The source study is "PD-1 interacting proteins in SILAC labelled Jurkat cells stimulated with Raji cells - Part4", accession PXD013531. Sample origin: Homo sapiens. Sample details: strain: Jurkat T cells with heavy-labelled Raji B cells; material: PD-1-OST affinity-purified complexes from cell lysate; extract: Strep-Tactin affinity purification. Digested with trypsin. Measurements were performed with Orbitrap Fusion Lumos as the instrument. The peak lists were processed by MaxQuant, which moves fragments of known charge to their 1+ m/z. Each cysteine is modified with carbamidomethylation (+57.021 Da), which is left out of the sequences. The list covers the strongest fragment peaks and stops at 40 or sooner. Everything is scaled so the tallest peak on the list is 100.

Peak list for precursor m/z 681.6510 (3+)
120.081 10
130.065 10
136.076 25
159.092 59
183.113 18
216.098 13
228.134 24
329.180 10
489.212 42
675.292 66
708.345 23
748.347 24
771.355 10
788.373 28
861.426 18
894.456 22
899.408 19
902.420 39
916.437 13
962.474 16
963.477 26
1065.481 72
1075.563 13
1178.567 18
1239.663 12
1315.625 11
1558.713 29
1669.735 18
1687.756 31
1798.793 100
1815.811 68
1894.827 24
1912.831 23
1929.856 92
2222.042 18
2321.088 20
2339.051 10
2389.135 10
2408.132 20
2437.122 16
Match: LNQENEHIYNLWCSGR(+10)
Confidence: very strong, 99%
Modifications: a heavy SILAC label on R16
Molecular formula: C81[13C]6H129N23[15N]4O28S
Intensity explained: 70%
Bonds covered: 12 of 15
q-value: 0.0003
Protein's organism: Homo sapiens
Neutral mass: 2041.931 Da
Matched peaks: 329.180 is y3 +SGR(+10) | 489.212 is y4 +C | 675.292 is y5 +W | 788.373 is y6 +L | 902.420 is y7 +N | 1065.481 is y8 +Y | 1178.567 is y9 +I | 1315.625 is y10 +H | 1558.713 is y12 +NE | 1687.756 is y13 +E | 1815.811 is y14 +Q | 1929.856 is y15 +N | 228.134 is b2 +LN | 771.355 is y6-NH3 | 1669.735 is y13-H2O | 1798.793 is y14-NH3 | 899.408 is y14-H2O(2+) | 1912.831 is y15-NH3 | 136.076 is Imm-Y | 159.092 is Imm-W